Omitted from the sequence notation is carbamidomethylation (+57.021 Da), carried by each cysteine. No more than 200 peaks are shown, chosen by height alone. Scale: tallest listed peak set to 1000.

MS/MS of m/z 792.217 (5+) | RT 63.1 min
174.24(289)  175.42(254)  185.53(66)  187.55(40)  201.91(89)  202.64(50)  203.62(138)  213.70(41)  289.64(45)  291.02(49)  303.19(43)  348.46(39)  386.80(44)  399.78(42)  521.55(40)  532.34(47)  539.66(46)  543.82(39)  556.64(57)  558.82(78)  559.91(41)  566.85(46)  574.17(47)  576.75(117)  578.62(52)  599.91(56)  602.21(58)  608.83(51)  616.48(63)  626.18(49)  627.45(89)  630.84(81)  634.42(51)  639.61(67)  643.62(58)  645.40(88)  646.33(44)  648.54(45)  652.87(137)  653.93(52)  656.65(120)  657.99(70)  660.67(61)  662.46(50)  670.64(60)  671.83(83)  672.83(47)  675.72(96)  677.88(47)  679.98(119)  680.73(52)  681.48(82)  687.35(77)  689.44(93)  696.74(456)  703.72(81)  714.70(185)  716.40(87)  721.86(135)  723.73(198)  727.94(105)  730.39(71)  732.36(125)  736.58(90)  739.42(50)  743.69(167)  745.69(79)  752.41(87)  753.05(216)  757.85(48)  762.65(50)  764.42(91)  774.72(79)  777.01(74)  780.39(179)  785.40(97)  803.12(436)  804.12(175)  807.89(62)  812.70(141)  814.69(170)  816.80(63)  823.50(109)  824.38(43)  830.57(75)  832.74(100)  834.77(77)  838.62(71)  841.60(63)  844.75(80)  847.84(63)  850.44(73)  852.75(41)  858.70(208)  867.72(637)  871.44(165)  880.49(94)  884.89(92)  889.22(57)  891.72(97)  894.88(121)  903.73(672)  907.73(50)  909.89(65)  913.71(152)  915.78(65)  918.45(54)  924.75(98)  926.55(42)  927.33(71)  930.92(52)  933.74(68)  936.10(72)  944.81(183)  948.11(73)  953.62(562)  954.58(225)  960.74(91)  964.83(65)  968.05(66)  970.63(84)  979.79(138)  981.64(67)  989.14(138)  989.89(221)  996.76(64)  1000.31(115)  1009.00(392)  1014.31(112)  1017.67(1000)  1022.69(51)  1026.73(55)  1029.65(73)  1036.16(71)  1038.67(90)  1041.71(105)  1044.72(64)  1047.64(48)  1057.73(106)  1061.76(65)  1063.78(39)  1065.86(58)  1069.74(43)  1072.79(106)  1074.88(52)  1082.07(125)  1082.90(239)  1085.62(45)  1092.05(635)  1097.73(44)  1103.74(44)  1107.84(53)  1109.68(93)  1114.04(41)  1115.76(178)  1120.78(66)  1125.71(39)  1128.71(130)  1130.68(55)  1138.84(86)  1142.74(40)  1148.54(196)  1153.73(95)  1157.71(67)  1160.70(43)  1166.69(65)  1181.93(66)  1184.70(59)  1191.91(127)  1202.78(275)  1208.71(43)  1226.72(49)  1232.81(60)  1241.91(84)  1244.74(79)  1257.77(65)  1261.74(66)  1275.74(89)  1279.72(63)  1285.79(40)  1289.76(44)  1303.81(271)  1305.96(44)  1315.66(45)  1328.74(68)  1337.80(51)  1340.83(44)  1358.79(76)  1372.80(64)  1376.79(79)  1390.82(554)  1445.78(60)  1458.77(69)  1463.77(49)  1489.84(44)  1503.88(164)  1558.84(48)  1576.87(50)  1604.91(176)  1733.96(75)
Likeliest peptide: SISPITSSAVGKEAFTSLFGATAETLSTSTTTHVTKTVK
Chance of being right: 99%
Theoretical neutral mass: 3956.0630 Da; Explained intensity: 28%; Cleavages seen: 20 of 38; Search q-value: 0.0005; Protein match: Band 4.1-like protein 1 isoform X1 (EPB41L1, A0ABM5G606); Location: 1801-1839; Measured neutral mass: 3956.049 Da; Residues the ladder does not order: S1-A9, V10-K12, A21-A23, H33-K36, T37-K39
Assigned peaks:
mz,ion
174.24,y3++
812.70,y7
913.71,y8
1115.76,y10
1202.78,y11
1303.81,y12
1390.82,y13
1503.88,y14
1604.91,y15
803.12,y15++
1733.96,y16
867.72,y16++
989.14,y19++
1017.67,y20++
727.94,y21+++
1241.91,y24++
1038.67,y30+++
1128.71,b12
1257.77,b13
1328.74,b14
1576.87,b16
832.74,b17++
1097.73,y10-H2O
1184.70,y11-H2O
1285.79,y12-H2O
1372.80,y13-H2O
1138.84,y22-H2O++
1458.77,b15-NH3
1558.84,b16-H2O
953.62,y18++ or b19-H2O++

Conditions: Sample organism: Pogona vitticeps. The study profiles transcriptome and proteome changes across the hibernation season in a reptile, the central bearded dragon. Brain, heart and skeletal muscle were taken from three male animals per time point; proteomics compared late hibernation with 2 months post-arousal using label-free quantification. Digestion enzyme: trypsin. Analysis was carried out on Orbitrap Fusion Lumos. Fragments were measured at unit resolution, so match them within 0.5 m/z.